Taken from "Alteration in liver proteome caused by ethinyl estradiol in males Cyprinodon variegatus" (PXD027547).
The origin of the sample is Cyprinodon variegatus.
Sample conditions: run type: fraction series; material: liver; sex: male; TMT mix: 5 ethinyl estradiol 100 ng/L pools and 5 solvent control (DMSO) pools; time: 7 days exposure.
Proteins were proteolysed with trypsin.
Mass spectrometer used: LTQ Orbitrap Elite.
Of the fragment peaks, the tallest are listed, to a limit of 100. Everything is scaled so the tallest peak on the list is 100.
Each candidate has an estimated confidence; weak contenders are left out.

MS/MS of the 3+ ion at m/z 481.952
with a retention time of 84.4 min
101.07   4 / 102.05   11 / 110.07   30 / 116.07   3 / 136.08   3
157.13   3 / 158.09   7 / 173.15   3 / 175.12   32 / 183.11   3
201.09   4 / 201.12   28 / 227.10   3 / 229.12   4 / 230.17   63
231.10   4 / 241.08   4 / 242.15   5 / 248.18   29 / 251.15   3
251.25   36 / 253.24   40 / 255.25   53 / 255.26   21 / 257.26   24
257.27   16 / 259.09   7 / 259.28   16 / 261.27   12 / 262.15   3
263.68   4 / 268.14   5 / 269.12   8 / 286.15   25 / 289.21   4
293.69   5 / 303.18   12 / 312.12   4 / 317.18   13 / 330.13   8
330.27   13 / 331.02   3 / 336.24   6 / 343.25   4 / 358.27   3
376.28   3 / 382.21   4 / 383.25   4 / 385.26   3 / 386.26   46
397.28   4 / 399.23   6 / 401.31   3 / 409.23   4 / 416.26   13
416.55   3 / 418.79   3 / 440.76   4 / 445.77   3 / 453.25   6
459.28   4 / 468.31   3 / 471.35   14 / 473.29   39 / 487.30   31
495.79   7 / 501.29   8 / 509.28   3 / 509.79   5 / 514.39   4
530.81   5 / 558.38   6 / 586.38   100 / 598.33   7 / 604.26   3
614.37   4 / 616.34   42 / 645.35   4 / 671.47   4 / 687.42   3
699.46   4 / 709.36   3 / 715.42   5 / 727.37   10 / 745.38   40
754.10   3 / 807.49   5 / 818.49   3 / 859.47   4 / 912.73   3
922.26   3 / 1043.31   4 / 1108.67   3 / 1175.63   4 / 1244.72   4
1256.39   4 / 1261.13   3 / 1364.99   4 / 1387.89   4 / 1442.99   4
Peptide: IK(+229.16)DLEEALQR - 99%
Calculated mass: 1442.8296 Da
Matched intensity: 41%
Cleavages seen: 8 of 9
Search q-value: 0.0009
Species: Cyprinodon variegatus
Labelled peaks: y1 175.12 | y2 303.18 | y3 416.26 | y4 487.30 | y5 616.34 | y6 745.38 | b2 471.35 | b3 586.38 | b3^2+ 293.69 | b4 699.46 | y1-NH3 158.09 | y2-NH3 286.15 | y3-NH3 399.23 | y5-H2O 598.33 | y6-H2O 727.37 | a3 558.38 | a4 671.47 | internal-EEA-H2O 312.12 | internal-EEA 330.13 | internal-K(+229.16)DLE 715.42 | immonium Q 101.07 | immonium E 102.05 | intact tag 230.17